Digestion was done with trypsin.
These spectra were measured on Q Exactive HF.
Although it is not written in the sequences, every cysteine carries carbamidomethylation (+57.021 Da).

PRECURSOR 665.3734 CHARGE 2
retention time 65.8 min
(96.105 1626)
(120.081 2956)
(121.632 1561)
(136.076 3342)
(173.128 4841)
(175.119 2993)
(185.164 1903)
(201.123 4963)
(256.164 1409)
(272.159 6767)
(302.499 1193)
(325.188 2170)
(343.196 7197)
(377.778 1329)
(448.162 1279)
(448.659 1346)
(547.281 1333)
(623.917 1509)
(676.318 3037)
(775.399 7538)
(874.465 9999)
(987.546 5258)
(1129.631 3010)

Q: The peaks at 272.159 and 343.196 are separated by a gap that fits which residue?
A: They sit 71.037 apart, and that matches alanine (A) (residue mass 71.037).

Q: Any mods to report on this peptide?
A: No, none to report.

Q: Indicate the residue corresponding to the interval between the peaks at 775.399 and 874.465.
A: gap=99.066; residue=valine (V); residue mass=99.068

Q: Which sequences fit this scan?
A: SLAAIVVETAEAR - very high, 99%

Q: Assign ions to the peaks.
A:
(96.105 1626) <unassigned>
(120.081 2956) <unassigned>
(121.632 1561) <unassigned>
(136.076 3342) <unassigned>
(173.128 4841) <a2>
(175.119 2993) <y1>
(185.164 1903) <unassigned>
(201.123 4963) <b2>
(256.164 1409) <LAA internal>
(272.159 6767) <b3>
(302.499 1193) <unassigned>
(325.188 2170) <b4-H2O>
(343.196 7197) <b4>
(377.778 1329) <unassigned>
(448.162 1279) <unassigned>
(448.659 1346) <unassigned>
(547.281 1333) <y5>
(623.917 1509) <unassigned>
(676.318 3037) <y6>
(775.399 7538) <y7>
(874.465 9999) <y8>
(987.546 5258) <y9>
(1129.631 3010) <y11>

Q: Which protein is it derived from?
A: Glutamate synthase [NADH] (ASPBRDRAFT_195651, A0A1L9UMR5), residues 713 to 725.

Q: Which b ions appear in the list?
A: b2, b3 and b4.

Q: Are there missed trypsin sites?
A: None present.

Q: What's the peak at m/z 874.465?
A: Ion y8 is the peak at m/z 874.465: the last 8 residues (VVETAEAR), charge 1+.